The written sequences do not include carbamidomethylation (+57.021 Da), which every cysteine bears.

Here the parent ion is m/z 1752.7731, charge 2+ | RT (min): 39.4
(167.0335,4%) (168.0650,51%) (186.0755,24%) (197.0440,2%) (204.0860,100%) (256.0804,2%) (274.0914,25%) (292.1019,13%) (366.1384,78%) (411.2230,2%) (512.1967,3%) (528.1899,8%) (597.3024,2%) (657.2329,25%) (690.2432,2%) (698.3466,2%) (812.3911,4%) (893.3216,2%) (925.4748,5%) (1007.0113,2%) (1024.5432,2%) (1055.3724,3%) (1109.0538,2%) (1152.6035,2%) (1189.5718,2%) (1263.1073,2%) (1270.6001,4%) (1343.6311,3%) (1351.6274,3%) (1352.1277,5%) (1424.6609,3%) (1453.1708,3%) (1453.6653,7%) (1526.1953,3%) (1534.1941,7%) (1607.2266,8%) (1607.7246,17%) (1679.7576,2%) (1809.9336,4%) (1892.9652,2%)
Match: LN[+1694.6027]DTTLQVLNTWYTK (0.90)
Modified residues: an N-glycan of composition HexNAc3Hex4Fuc1NeuAc1 on N2 | Elemental formula: C147H234N24O73 | Calculated mass: 3503.5336 Da | Error: -0.6 ppm | Share of listed intensity explained: 84% | Cleavages seen: 7 of 14 | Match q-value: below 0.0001 | Stretches of unproven order: L1-L6, Y13-K15
Assigned peaks: 168.07 = HexNAc-2H2O oxonium, 186.08 = HexNAc-H2O oxonium, 204.09 = HexNAc oxonium, 274.09 = NeuAc-H2O oxonium, 292.10 = NeuAc oxonium, 366.14 = HexHexNAc oxonium, 411.22 = y3, 512.20 = HexHexNAcFuc oxonium, 528.19 = Hex2HexNAc oxonium, 597.30 = y4, 657.23 = HexHexNAcNeuAc oxonium, 698.35 = y5, 812.39 = y6, 925.47 = y7, 1007.01 = Y1(2+), 1024.54 = y8, 1152.60 = y9, 1189.57 = Y3(2+), 1270.60 = Y4(2+), 1351.63 = Y5(2+), 1352.13 = Y5(2+) 13C, 1809.93 = Y0

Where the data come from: Proteolytic enzyme: trypsin. Method used for fragmentation: HCD.